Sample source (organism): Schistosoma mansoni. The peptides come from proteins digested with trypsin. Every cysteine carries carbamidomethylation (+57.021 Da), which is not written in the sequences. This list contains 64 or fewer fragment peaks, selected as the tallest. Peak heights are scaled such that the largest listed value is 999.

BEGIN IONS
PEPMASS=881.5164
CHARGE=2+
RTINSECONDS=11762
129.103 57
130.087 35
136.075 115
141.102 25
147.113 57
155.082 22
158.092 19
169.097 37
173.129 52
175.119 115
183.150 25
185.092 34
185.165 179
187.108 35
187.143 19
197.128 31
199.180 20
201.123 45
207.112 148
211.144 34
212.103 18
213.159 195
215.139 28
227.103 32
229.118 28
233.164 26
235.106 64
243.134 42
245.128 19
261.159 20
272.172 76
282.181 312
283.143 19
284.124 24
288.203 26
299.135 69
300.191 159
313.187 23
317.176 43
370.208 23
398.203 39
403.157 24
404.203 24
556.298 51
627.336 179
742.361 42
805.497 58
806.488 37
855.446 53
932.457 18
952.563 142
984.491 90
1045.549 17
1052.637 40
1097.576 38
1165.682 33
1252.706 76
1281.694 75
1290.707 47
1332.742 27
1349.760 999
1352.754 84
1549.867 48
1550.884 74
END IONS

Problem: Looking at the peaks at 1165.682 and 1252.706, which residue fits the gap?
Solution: The interval measures 87.024 and matches serine (S), residue mass 87.032.

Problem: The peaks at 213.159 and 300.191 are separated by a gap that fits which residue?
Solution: The gap amounts to 87.032; the matching residue is serine (S) at residue mass 87.032.

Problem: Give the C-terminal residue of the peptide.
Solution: Arginine [R].

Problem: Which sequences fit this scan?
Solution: IVSIPSNVFYQLLLR
Posterior probability: 99%
Other contenders: none found

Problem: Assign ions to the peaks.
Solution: 136.075 imm(Y) | 158.092 y1-17 | 169.097 internal VS-18 | 173.129 internal SI-28 | 175.119 y1 | 183.150 internal IP-28 | 185.092 internal PS | 185.165 a2 | 187.108 internal VS | 201.123 internal SI | 211.144 internal IP | 213.159 b2 | 282.181 b3-18 | 288.203 y2 | 299.135 internal PSN | 300.191 b3 | 398.203 internal PSNV | 805.497 y6 | 952.563 y7 | 1165.682 y9 | 1252.706 y10 | 1332.742 y11-17 | 1349.760 y11 | 1549.867 y13